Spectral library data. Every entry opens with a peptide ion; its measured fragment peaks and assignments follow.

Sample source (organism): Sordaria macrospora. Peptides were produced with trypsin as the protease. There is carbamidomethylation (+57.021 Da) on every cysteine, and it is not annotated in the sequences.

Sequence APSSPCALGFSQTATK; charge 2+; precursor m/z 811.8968
mz = 129.103 i = 8 label = y(1)-H2O
mz = 130.086 i = 4 label = y(1)-NH3
mz = 141.102 i = 22 label = a(2)
mz = 147.113 i = 8 label = y(1)
mz = 167.082 i = 4 label = internal PS-H2O
mz = 169.097 i = 22 label = b(2)
mz = 185.092 i = 6 label = internal PS
mz = 187.071 i = 3
mz = 230.096 i = 4 label = internal PC-CO
mz = 230.149 i = 4 label = y(2)-H2O
mz = 236.103 i = 3
mz = 238.118 i = 12 label = b(3)-H2O
mz = 248.160 i = 13 label = y(2)
mz = 254.113 i = 11 label = internal PSS-H2O
mz = 256.129 i = 11 label = b(3)
mz = 258.090 i = 10 label = internal PC
mz = 272.125 i = 6 label = internal PSS
mz = 297.156 i = 4
mz = 298.141 i = 4
mz = 307.139 i = 12
mz = 315.166 i = 8 label = a(4)
mz = 319.198 i = 9 label = y(3)
mz = 325.150 i = 23 label = b(4)-H2O
mz = 329.127 i = 14 label = internal PCA
mz = 343.161 i = 19 label = b(4)
mz = 416.158 i = 5 label = internal SPCA
mz = 420.246 i = 10 label = y(4)
mz = 442.213 i = 8 label = internal PCAL
mz = 529.233 i = 3
mz = 548.303 i = 5 label = y(5)
mz = 564.836 i = 3
mz = 592.285 i = 3
mz = 600.241 i = 6 label = b(6)
mz = 618.301 i = 2
mz = 635.339 i = 20 label = y(6)
mz = 640.819 i = 42 label = y(12)++
mz = 646.305 i = 4 label = internal PCALGF
mz = 671.280 i = 4 label = b(7)
mz = 675.324 i = 5 label = y(13)-H2O++
mz = 684.332 i = 6 label = y(13)++
mz = 713.328 i = 4
mz = 733.332 i = 3
mz = 756.372 i = 3 label = a(8)
mz = 766.365 i = 2
mz = 776.376 i = 19 label = y(15)++
mz = 782.403 i = 14 label = y(7)
mz = 784.363 i = 8 label = b(8)
mz = 784.881 i = 3
mz = 793.881 i = 5
mz = 802.898 i = 5 label = precursor-H2O++
mz = 821.413 i = 4 label = y(8)-H2O
mz = 839.425 i = 73 label = y(8)
mz = 841.387 i = 4 label = b(9)
mz = 861.380 i = 3
mz = 934.487 i = 3
mz = 952.511 i = 37 label = y(9)
mz = 988.462 i = 5 label = b(10)
mz = 1023.546 i = 30 label = y(10)
mz = 1183.574 i = 22 label = y(11)
mz = 1262.616 i = 8 label = y(12)-H2O
mz = 1280.627 i = 100 label = y(12)
mz = 1281.599 i = 8
mz = 1367.668 i = 17 label = y(13)
mz = 1454.699 i = 26 label = y(14)
Assignment confidence: 99%